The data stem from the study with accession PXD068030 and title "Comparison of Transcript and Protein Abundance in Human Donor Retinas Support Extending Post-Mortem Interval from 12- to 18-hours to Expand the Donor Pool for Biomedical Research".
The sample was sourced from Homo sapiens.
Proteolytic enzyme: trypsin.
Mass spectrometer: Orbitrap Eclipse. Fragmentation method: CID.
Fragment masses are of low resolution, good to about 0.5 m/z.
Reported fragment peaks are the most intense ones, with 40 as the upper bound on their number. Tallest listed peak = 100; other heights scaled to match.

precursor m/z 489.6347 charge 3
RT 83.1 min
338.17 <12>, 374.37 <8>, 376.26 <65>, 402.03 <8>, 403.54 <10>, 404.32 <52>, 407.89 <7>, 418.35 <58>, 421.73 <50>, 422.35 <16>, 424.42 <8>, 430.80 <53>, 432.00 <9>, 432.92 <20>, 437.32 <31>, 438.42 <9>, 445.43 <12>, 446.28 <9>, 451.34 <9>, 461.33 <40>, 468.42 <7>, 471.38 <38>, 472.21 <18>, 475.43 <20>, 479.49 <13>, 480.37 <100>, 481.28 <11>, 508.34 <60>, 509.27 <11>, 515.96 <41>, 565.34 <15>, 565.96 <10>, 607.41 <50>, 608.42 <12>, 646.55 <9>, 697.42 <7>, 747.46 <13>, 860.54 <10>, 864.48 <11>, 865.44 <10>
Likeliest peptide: [TMTpro]-LVETLVAVYR
Probability correct: 99%
Formula: C62[13C]7H116N14[15N]2O18; Monoisotopic mass: 1465.8829 Da; Explained intensity: 55%; Bond coverage: 7 of 9; Source protein: Alsin (ALS2, Q96Q42); Taxon: Homo sapiens; Precursor neutral mass: 1465.882 Da; Residues the ladder does not order: V2-E3, Y9-R10
Fragment matches:
338.17 <12> "y2", 374.37 <8> "?", 376.26 <65> "?", 402.03 <8> "?", 403.54 <10> "?", 404.32 <52> "?", 407.89 <7> "?", 418.35 <58> "b1", 421.73 <50> "?", 422.35 <16> "?", 424.42 <8> "?", 430.80 <53> "b5 2+", 432.00 <9> "?", 432.92 <20> "?", 437.32 <31> "y3", 438.42 <9> "y3 isotope", 445.43 <12> "?", 446.28 <9> "?", 451.34 <9> "?", 461.33 <40> "?", 468.42 <7> "?", 471.38 <38> "b6-H2O 2+", 472.21 <18> "?", 475.43 <20> "?", 479.49 <13> "?", 480.37 <100> "b6 2+", 481.28 <11> "?", 508.34 <60> "y4", 509.27 <11> "y4 isotope", 515.96 <41> "b7 2+", 565.34 <15> "b8 2+", 565.96 <10> "?", 607.41 <50> "y5", 608.42 <12> "y5 isotope", 646.55 <9> "b3", 697.42 <7> "?", 747.46 <13> "b4", 860.54 <10> "b5", 864.48 <11> "?", 865.44 <10> "?"